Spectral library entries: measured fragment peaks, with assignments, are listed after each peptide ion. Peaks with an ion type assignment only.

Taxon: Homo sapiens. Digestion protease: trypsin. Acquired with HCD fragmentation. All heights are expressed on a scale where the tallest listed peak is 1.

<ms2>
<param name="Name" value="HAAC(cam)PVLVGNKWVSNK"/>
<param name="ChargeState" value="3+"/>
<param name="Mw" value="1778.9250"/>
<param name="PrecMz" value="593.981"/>
<productMz>110.071 129.102 130.086 147.112 159.091 181.108 209.103 261.154 269.115 318.649 348.188 440.170 447.255 633.334 636.290 721.376 749.374 848.440 905.468 915.467 932.492 1031.563 1144.633</productMz>
<h>0.922 0.755 0.194 0.318 0.133 0.226 0.441 0.133 0.145 0.308 0.267 1.000 0.165 0.303 0.835 0.084 0.540 0.207 0.582 0.097 0.616 0.274 0.211</h>
<assignment>"immonium H" "y(1)-H2O" "y(1)-NH3" "y(1)" "immonium W" "a(2)" "b(2)" "y(2)" "b(5)²⁺" "b(6)²⁺" "y(3)" "b(4)" "y(4)" "y(5)" "b(6)" "a(7)" "b(7)" "b(8)" "b(9)" "y(8)-NH3" "y(8)" "y(9)" "y(10)"</assignment>
</ms2>
Conf.: very high

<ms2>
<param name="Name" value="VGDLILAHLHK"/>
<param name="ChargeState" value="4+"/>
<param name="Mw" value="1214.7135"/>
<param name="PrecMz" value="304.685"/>
<productMz>129.102 130.086 147.113 157.097 157.134 173.056 181.109 185.129 199.181 201.124 209.104 223.155 227.176 229.119 251.150 266.161 267.661 272.124 284.172 286.140 322.188 357.213 359.722 379.246 385.209 388.209 397.256 435.272 459.247 516.305 534.316 605.353 718.434</productMz>
<h>0.185 0.102 0.097 0.100 0.131 0.029 0.038 0.049 0.077 0.088 0.149 0.076 0.028 0.023 0.292 0.200 0.157 1.000 0.218 0.076 0.317 0.303 0.172 0.057 0.101 0.038 0.126 0.062 0.052 0.040 0.130 0.169 0.041</h>
<assignment>"a(2)" "y(1)-NH3" "y(1)" "b(2)" "LA-CO internal" "GD internal" "AH-CO internal" "LA internal" "LI-CO internal" "DL-CO internal" "AH internal" "HL-CO internal" "LI internal" "DL internal" "HL internal" "y(2)-H2O" "y(4)²⁺" "b(3)" "y(2)" "GDL internal" "LAH internal" "b(10)³⁺" "y(6)²⁺" "y(3)-H2O" "b(4)" "HLH internal" "y(3)" "ILAH internal" "AHLH internal" "y(4)-H2O" "y(4)" "y(5)" "y(6)"</assignment>
</ms2>
Conf.: very high

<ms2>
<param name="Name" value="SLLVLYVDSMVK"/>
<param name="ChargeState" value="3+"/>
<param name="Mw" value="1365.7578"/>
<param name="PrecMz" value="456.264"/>
<productMz>129.103 130.087 136.077 147.114 173.130 185.166 201.125 213.161 219.081 246.181 249.161 277.155 296.200 302.138 314.210 316.099 326.247 334.109 339.677 377.227 385.285 395.268 413.278 433.177 464.256 508.353 526.362 579.286 660.348 678.352 689.420 841.422 954.502</productMz>
<h>0.079 0.132 1.000 0.182 0.616 0.282 0.449 0.194 0.128 0.246 0.065 0.053 0.146 0.070 0.627 0.246 0.043 0.240 0.034 0.053 0.131 0.197 0.398 0.125 0.334 0.068 0.189 0.935 0.042 0.469 0.051 0.155 0.074</h>
<assignment>"y(1)-H2O" "y(1)-NH3" "immonium Y" "y(1)" "a(2)" "LV-CO internal" "b(2)" "LV internal" "SM internal" "y(2)" "LY-CO internal" "LY internal" "b(3)-H2O" "VDS internal" "b(3)" "DSM-H2O internal" "LLV internal" "DSM internal" "y(6)²⁺" "y(3)" "a(4)" "b(4)-H2O" "b(4)" "VDSM internal" "y(4)" "b(5)-H2O" "b(5)" "y(5)" "y(6)-H2O" "y(6)" "b(6)" "y(7)" "y(8)"</assignment>
</ms2>
Conf.: very high

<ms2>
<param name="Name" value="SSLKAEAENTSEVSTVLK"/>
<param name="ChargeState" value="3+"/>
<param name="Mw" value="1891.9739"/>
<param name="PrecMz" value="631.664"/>
<productMz>102.055 129.102 130.086 147.076 147.112 159.112 171.076 175.070 187.107 189.086 201.086 217.081 260.196 270.143 359.265 400.219 460.312 487.289 507.246 516.253 530.286 547.343 616.332 625.993 646.411 687.367 775.453 816.406 862.485 930.443 963.529 1060.556</productMz>
<h>0.404 0.677 0.222 0.221 0.340 0.644 0.198 0.239 0.277 0.248 0.126 0.183 0.352 0.312 0.130 0.121 0.187 0.121 0.200 0.163 0.134 0.732 0.292 0.166 0.880 0.426 0.772 0.587 1.000 0.308 0.240 0.120</h>
<assignment>"immonium E" "y(1)-H2O" "y(1)-NH3" "a(2)" "y(1)" "VS-CO internal" "TS-H2O internal" "b(2)" "VS internal" "TS internal" "AE internal" "SE internal" "y(2)" "b(3)-H2O" "y(3)" "KAEA internal" "y(4)" "b(5)" "b(10)-H2O²⁺" "b(10)²⁺" "y(10)-H2O²⁺" "y(5)" "b(6)" "prec-NH3³⁺" "y(6)" "b(7)" "y(7)" "b(8)" "y(8)" "b(9)" "y(9)" "y(10)-NH3"</assignment>
</ms2>
Conf.: very high

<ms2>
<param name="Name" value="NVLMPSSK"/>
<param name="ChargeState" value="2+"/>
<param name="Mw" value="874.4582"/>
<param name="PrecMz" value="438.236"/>
<productMz>129.102 130.086 147.112 185.092 186.123 214.117 216.132 234.143 400.218 418.228 549.266 662.351</productMz>
<h>0.052 0.095 0.232 0.037 1.000 0.148 0.039 0.057 0.093 0.963 0.295 0.731</h>
<assignment>"y(1)-H2O" "y(1)-NH3" "y(1)" "PS internal" "a(2)" "b(2)" "y(2)-H2O" "y(2)" "y(4)-H2O" "y(4)" "y(5)" "y(6)"</assignment>
</ms2>
Conf.: very high